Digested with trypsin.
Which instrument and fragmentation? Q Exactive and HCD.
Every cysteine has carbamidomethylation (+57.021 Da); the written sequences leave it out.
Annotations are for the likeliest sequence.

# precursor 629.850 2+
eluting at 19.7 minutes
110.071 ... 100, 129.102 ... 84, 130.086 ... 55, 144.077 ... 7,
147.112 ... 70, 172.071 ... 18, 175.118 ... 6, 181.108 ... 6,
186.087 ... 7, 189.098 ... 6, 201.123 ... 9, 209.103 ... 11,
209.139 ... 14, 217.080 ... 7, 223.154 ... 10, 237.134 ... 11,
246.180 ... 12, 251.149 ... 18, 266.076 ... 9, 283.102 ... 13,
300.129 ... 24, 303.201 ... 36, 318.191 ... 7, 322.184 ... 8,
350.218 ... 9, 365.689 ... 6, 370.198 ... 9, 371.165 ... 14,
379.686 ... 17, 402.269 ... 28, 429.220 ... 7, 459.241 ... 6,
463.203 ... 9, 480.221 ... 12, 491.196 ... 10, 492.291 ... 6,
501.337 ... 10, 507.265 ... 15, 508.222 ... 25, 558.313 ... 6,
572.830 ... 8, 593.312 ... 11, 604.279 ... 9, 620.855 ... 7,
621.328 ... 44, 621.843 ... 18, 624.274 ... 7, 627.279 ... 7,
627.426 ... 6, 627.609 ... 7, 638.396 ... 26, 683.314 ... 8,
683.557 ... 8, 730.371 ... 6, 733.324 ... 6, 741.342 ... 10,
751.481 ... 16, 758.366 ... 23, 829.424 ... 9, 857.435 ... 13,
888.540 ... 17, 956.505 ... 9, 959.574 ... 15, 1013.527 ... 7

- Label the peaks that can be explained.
  y1 = 147.11, y2 = 246.18, y3 = 303.20, y4 = 402.27, y5 = 501.34, y6 = 638.40, y7 = 751.48, y8 = 888.54, y9 = 959.57, y11++ = 572.83, b2 = 172.07, b3 = 300.13, b4 = 371.17, b5 = 508.22, b7 = 758.37, b7++ = 379.69, b8 = 857.44, b8++ = 429.22, b9 = 956.51, b10 = 1013.53, b10++ = 507.27, y1-H2O = 129.10, y1-NH3 = 130.09, b3-NH3 = 283.10, b5-NH3 = 491.20, b6-NH3 = 604.28, b7-NH3 = 741.34, a2 = 144.08, a7 = 730.37, int. AH-CO = 181.11, int. GQ = 186.09, int. AH = 209.10, int. HV-CO = 209.14, int. HI-CO = 223.15, int. HV = 237.13, int. HI = 251.15, int. AHI = 322.18, int. IHV = 350.22, int. AHIH = 459.24, imm. H = 110.07

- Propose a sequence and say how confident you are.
  NGQAHIHVVGVK (high, 99%)

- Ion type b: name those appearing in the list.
  b2, b3, b4, b5, b7, b8, b9 and b10.

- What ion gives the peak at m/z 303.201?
  At m/z 303.201: y3, corresponding to the last 3 residues (GVK), charge 1+.

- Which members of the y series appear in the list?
  y1, y2, y3, y4, y5, y6, y7, y8, y9 and y11.

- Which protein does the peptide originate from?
  AT-rich interactive domain-containing protein 2 (ARID2, Q68CP9), residues 589 to 600.